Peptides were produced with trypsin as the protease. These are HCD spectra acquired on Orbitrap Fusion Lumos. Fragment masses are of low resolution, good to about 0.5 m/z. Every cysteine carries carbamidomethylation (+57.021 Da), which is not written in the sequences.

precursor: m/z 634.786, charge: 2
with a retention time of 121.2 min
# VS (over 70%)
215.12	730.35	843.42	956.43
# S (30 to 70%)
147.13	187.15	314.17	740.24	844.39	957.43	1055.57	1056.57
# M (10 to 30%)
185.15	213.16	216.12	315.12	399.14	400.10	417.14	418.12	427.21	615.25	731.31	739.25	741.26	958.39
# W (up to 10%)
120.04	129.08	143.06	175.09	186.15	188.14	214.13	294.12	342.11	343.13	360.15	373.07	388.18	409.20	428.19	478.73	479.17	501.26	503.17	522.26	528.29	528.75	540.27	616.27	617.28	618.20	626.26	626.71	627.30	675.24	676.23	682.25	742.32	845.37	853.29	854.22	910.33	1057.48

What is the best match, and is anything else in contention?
{"(pyro)-QFTGLGDCIM(ox)K": "98%"}

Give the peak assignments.
147.13,y1
294.12,y2
682.25,y5
739.25,y6
360.15,b3
417.14,b4
129.08,y1-18
342.11,b3-18
399.14,b4-18
120.04,imm F

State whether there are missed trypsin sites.
No missed cleavages.

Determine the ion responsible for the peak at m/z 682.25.
m/z 682.25 is due to y5, that is, the last 5 residues (DCIMK), charge 1+.